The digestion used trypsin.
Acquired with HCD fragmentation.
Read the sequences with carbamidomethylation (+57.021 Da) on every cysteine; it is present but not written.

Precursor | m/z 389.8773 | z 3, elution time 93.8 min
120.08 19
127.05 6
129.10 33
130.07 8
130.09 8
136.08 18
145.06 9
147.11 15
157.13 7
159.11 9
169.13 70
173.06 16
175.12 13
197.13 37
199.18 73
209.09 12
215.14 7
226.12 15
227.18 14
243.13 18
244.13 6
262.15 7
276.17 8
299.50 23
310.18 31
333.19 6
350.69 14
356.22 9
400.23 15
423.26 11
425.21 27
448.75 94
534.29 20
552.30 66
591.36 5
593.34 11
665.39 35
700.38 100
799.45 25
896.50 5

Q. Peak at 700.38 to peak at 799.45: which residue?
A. Peak-to-peak difference 99.07; matches valine (V), residue mass 99.07.

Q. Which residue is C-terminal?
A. Residue: arginine (R).

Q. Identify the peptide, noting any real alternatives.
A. {"DGVPVFKYSR": "high, 99%"}

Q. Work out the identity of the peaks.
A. 120.08 = Imm-F, 136.08 = Imm-Y, 145.06 = a2, 173.06 = b2, 175.12 = y1, 244.13 = a3, 262.15 = y2, 299.50 = y7+++, 350.69 = y5++, 400.23 = y6++, 425.21 = y3, 448.75 = y7++, 700.38 = y5, 799.45 = y6, 896.50 = y7